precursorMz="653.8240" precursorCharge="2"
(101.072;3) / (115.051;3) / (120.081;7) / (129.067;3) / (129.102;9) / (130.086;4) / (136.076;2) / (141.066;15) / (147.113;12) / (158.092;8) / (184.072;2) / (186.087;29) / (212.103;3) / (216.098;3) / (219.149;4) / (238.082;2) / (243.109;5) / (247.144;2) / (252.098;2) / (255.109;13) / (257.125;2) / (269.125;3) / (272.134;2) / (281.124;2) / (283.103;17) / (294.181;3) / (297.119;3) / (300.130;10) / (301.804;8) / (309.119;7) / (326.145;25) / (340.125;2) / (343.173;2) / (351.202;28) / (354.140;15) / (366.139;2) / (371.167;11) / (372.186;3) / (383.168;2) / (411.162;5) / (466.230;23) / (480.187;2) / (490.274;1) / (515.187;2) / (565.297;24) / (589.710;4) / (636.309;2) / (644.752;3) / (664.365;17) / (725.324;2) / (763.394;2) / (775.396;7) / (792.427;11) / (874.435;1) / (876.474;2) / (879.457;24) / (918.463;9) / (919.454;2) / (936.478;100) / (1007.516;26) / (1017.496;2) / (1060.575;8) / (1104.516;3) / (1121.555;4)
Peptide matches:
- GGANAGSQVVDGFK 0.99
Elemental formula: C55H87N17O20; Share of listed intensity explained: 77%; Bond coverage: 12 of 13; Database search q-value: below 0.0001; Species: Sordaria macrospora; Observed mass: 1305.633 Da
Assigned peaks: 936.478 -> y9+, 186.087 -> b3+, 351.202 -> y3+, 1007.516 -> y10+, 879.457 -> y8+, 565.297 -> y5+, 466.230 -> y4+, 664.365 -> y6+, 283.103 -> b4-NH3+, 354.140 -> b5-NH3+, 147.113 -> y1+, 792.427 -> y7+, 371.167 -> b5+, 300.130 -> b4+, 918.463 -> y9-H2O+, 129.102 -> y1-H2O+, 158.092 -> a3+, 120.081 -> immonium F, 775.396 -> y7-NH3+, 243.109 -> internal GAN, 411.162 -> b6-NH3+, 1121.555 -> y11+, 130.086 -> y1-NH3+, 372.186 -> internal GSQV, 294.181 -> y2+, 129.067 -> internal GA, 216.098 -> internal SQ, 115.051 -> b2+, 101.072 -> immonium Q, 919.454 -> y9-NH3+, 343.173 -> a5+, 257.125 -> internal ANA, 272.134 -> a4+, 725.324 -> b9-NH3+

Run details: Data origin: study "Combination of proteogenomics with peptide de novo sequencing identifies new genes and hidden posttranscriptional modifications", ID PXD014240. Organism of origin: Sordaria macrospora. Proteolysis was carried out with trypsin.